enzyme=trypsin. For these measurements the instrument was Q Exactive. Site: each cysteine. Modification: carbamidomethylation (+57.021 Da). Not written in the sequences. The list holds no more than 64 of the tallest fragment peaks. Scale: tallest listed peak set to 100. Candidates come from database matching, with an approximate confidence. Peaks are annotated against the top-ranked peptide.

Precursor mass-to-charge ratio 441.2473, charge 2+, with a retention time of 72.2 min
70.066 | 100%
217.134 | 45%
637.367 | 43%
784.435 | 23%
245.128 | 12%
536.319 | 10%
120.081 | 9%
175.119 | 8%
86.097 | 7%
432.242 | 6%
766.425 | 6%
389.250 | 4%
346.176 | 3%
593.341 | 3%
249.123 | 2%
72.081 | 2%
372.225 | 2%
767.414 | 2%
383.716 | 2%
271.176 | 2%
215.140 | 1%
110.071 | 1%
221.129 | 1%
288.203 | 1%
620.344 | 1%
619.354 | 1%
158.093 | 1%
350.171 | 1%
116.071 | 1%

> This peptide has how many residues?
It contains 7 residues.

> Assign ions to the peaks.
175.119 [y1+] | 288.203 [y2+] | 389.250 [y3+] | 536.319 [y4+] | 637.367 [y5+] | 784.435 [y6+] | 245.128 [b2+] | 346.176 [b3+] | 158.093 [y1-NH3+] | 271.176 [y2-NH3+] | 372.225 [y3-NH3+] | 619.354 [y5-H2O+] | 620.344 [y5-NH3+] | 766.425 [y6-H2O+] | 767.414 [y6-NH3+] | 383.716 [y6-H2O++] | 217.134 [a2+] | 432.242 [p-H2O++] | 215.140 [int(TL)] | 221.129 [int(FT-CO)] | 249.123 [int(FT)] | 350.171 [int(TFT)] | 70.066 [immonium P] | 86.097 [immonium L/I] | 120.081 [immonium F]

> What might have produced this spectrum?
PFTFTLR (confidence 0.99)